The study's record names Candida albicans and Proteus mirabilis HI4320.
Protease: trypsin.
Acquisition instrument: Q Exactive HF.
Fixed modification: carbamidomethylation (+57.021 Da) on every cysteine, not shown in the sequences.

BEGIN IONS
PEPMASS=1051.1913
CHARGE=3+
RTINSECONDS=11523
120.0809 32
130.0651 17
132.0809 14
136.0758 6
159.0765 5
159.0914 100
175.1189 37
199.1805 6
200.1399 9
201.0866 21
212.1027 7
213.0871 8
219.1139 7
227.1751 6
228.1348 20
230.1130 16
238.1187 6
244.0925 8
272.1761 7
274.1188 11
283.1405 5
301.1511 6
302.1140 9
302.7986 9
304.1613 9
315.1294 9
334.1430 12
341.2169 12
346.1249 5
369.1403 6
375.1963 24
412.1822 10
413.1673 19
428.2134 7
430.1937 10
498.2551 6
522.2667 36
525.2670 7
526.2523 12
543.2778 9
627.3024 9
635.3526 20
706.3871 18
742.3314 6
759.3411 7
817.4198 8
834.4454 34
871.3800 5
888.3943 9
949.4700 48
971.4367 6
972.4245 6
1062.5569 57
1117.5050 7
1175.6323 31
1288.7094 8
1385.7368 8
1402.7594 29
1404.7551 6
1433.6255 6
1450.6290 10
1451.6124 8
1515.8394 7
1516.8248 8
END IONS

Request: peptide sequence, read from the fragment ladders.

For precursor m/z 1051.1913 and charge 3+: neutral mass 3150.552 Da.

We read the y series from the C-terminus, starting from water plus a proton (19.018):
y1 175.1189: +156.1011 = R
y2 304.1613: +129.0424 = E
y3 375.1963: +71.0350 = A
y4 522.2667: +147.0704 = F
y5 635.3526: +113.0859 = L/I
y6 706.3871: +71.0345 = A
y7 834.4454: +128.0583 = Q
y8 949.4700: +115.0246 = D
y9 1062.5569: +113.0869 = L/I
y10 1175.6323: +113.0754 = L/I
y11 1288.7094: +113.0771 = L/I
y12 1402.7594: +114.0500 = N
y13 1515.8394: +113.0800 = L/I
Gap between the last y ion and the whole peptide (MH+): 1635.72 = an open gap

The b series is read from the N-terminus and starts from a proton (1.007):
b2 230.1130: +229.1057 = perhaps Q + T (order unknown)
b3 301.1511: +71.0381 = A
b4 430.1937: +129.0426 = E
b5 543.2778: +113.0841 = L/I
b7 759.3411: +216.0633 = perhaps D + T, or E + S (order unknown)
b8 888.3943: +129.0532 = E
b10 1117.5050: +229.1107 = perhaps Q + T (order unknown)
b(n) 1450.6290: +333.1240 = perhaps M(+15.99) + W (order unknown)

From b 1450.6290, y 1515.8394 and the neutral mass: 186.10 = W

Result: {229.1057}AEL{216.0633}E{229.1107}{333.1240}WLNLLLDQALFAER, incomplete where a mass is shown. L stands for leucine or isoleucine, which have the same mass.

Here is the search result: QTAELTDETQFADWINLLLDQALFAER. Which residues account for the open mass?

229.1057 = QT (calculated 229.106)
216.0633 = TD (calculated 216.075)
229.1107 = TQ (calculated 229.106)
333.1240 = FAD (calculated 333.132)
Peptide mass: 3150.551 Da (calculated).

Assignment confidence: 99%
Peak identities: 120.0809 immonium F, 159.0914 immonium W, 175.1189 y1, 199.1805 internal LL-CO, 200.1399 internal IN-CO, 201.0866 internal AE, 212.1027 b2-H2O, 213.0871 b2-NH3, 219.1139 internal FA, 227.1751 internal LL, 228.1348 internal IN, 230.1130 b2, 244.0925 internal DQ, 274.1188 internal DW-CO, 283.1405 b3-H2O, 301.1511 b3, 302.1140 internal DW, 304.1613 y2, 315.1294 internal DQA, 341.2169 internal INL, 346.1249 internal TDE, 375.1963 y3, 412.1822 b4-H2O, 413.1673 b4-NH3, 428.2134 internal LDQA, 430.1937 b4, 522.2667 y4, 525.2670 b5-H2O, 526.2523 b5-NH3, 543.2778 b5, 627.3024 b6-NH3, 635.3526 y5, 706.3871 y6, 742.3314 b7-NH3, 759.3411 b7, 817.4198 y7-NH3, 834.4454 y7, 871.3800 b8-NH3, 888.3943 b8, 949.4700 y8, 971.4367 b9-H2O, 972.4245 b9-NH3, 1062.5569 y9, 1117.5050 b10, 1175.6323 y10, 1288.7094 y11, 1385.7368 y12-NH3, 1402.7594 y12, 1433.6255 b13-NH3, 1450.6290 b13, 1515.8394 y13